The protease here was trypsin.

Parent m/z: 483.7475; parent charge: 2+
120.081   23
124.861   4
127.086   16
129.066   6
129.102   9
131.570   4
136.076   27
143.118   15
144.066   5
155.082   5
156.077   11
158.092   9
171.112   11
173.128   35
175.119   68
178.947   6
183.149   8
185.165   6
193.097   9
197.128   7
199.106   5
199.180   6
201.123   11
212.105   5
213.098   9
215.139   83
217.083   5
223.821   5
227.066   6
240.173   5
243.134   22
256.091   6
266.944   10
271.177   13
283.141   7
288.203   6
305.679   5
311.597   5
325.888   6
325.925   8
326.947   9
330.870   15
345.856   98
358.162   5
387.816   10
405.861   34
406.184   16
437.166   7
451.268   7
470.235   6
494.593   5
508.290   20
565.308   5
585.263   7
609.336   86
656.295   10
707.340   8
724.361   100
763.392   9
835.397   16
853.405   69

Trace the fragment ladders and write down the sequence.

Since the precursor at m/z 483.7475 has charge 2+, its neutral mass is 965.480 Da.

y-ion ladder, read starting at the C-terminus, from H2O plus a proton (19.018):
y1 175.119: +156.101 = R
y2 288.203: +113.084 = L/I
y3 451.268: +163.065 = Y
y4 508.290: +57.022 = G
y5 609.336: +101.046 = T
y6 724.361: +115.025 = D
y7 853.405: +129.044 = E
Taking the last y ion from MH+ leaves 113.08 = L/I

b ladder (N-terminus first), start = proton (1.007):
b2 243.134: +242.127 = tentatively E + L/I, or K + N, order unknown
b3 358.162: +115.028 = D

The matched peptide reads IEDTGYIR and has a calculated mass of 965.482 Da. The ladders do not distinguish L from I.

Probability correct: 0.99
Assignments:
m/z 175.119: y1+
m/z 288.203: y2+
m/z 451.268: y3+
m/z 508.290: y4+
m/z 609.336: y5+
m/z 724.361: y6+
m/z 853.405: y7+
m/z 243.134: b2+
m/z 358.162: b3+
m/z 158.092: y1-NH3+
m/z 271.177: y2-NH3+
m/z 707.340: y6-NH3+
m/z 835.397: y7-H2O+
m/z 215.139: a2+
m/z 217.083: DT internal
m/z 437.166: DTGY internal
m/z 136.076: imm(Y)